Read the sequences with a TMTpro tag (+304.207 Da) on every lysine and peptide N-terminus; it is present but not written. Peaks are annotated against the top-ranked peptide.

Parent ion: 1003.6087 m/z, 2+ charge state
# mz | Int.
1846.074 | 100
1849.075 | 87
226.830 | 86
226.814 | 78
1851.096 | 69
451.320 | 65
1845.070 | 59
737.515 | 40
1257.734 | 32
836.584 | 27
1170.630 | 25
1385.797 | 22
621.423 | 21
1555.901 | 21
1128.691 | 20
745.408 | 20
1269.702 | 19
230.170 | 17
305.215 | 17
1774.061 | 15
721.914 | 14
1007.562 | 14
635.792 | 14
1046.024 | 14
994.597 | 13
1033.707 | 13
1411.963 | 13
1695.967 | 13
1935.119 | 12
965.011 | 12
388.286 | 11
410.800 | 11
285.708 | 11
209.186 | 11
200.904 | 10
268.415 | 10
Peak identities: y1 +K 451.32; y3 +GI 621.42; y6 +EEQ 1007.56; y7 +Y 1170.63; y8 +V 1269.70; b1 +K 737.52; b2 +V 836.58; b4 +YE 1128.69; b5 +E 1257.73; b6 +Q 1385.80; b7²⁺ +G 721.91; b8 +I 1555.90; p-H2O²⁺ 994.60; cleaved tag 305.22
Candidates, best first: {"KVYEEQGIK": "99%"}
Chemical formula: C73[13C]21H155N15[15N]6O25 | Precursor mass error: -0.1 ppm | Explained intensity: 34% | Protein: fructose-bisphosphate aldolase (fba, Q6MKP8) | Location: 219-227 | Order not shown by the fragments: none

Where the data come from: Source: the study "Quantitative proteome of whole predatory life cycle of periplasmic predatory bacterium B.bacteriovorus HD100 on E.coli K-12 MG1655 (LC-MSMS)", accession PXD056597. Organism(s): Bdellovibrio bacteriovorus HD100. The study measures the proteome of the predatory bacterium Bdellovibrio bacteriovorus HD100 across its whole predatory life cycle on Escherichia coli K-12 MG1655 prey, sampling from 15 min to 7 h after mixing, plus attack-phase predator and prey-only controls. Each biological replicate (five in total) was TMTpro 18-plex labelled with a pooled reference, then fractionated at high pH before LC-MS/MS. Sample conditions: strain: HD100 and K-12 MG1655; material: cell pellet; genotype: wild type; medium: Ca/HEPES buffer. For digestion, trypsin was used. Note that the instrument was Orbitrap Fusion Lumos.